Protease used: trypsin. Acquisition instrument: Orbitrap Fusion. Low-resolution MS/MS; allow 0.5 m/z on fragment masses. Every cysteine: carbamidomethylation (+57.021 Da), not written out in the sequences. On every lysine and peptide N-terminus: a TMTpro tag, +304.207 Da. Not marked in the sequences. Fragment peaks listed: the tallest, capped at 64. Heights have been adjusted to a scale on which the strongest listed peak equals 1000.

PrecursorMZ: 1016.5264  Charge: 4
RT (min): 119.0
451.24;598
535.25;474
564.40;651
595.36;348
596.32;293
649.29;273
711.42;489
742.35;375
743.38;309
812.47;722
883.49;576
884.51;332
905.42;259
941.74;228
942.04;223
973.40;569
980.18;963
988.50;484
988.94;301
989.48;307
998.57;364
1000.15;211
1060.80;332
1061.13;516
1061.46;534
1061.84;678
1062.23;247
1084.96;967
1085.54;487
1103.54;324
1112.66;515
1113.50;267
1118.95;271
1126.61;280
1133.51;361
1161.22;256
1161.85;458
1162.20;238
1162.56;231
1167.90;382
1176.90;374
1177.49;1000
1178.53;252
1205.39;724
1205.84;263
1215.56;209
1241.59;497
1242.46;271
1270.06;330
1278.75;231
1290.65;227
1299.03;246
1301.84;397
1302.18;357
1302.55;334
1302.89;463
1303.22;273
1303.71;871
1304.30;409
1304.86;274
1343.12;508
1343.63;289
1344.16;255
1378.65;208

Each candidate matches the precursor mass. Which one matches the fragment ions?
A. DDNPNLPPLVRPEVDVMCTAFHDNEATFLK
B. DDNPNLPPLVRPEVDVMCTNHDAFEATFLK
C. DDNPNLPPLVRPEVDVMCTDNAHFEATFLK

A: DDNPNLPPLVRPEVDVMCTAFHDNEATFLK.

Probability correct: 90%
Peaks accounted for: 451.24 [y1], 564.40 [y2], 711.42 [y3], 812.47 [y4], 883.49 [y5], 1126.61 [y7], 1241.59 [y8], 1378.65 [y9], 998.57 [y23+++], 1176.90 [y28+++], 1215.56 [y29+++], 535.25 [b2], 649.29 [b3], 973.40 [b6], 988.50 [b15++], 1103.54 [b17++], 1270.06 [b20++], 1343.63 [b21++], 941.74 [b22+++], 1061.13 [b25+++], 884.51 [y5 iso1], 1242.46 [y8 iso1]